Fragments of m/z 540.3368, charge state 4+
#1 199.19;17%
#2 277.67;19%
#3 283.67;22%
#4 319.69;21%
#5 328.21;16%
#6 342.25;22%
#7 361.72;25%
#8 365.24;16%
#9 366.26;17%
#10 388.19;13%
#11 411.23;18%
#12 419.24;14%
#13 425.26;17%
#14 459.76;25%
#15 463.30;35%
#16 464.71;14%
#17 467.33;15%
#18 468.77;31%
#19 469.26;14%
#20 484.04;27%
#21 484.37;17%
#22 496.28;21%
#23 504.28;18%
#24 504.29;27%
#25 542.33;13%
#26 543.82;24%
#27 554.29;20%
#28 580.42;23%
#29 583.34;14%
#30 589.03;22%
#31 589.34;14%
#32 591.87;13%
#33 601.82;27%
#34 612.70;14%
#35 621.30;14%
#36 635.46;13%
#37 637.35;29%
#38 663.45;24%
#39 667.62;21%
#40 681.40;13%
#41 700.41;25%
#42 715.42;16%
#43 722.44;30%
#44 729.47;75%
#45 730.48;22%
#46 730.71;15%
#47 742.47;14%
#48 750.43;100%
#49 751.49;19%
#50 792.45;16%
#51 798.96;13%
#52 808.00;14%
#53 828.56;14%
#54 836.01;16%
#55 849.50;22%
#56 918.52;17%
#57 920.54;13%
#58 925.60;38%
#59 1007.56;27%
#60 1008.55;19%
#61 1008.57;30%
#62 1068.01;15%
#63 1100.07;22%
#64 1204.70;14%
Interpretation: LIPAPRGTGIVSAPVPKKLLM
Confidence: tentative, 60%
Other contenders: anything else, tentative, 40%
Neutral mass: 2157.318 Da
Ions assigned: {"365.24": "y6^2+", "463.30": "y8^2+", "542.33": "y10^2+", "591.87": "y11^2+", "715.42": "b15^2+", "729.47": "y6", "925.60": "y8"}

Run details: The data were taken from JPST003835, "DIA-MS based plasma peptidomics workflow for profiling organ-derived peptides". organism=Mus musculus. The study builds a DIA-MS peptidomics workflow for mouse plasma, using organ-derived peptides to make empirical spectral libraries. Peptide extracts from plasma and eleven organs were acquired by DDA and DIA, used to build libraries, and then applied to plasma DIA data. Sample details: material: liver; extract: endogenous peptide extract. Digestion enzyme: none used. Instrument: timsTOF HT.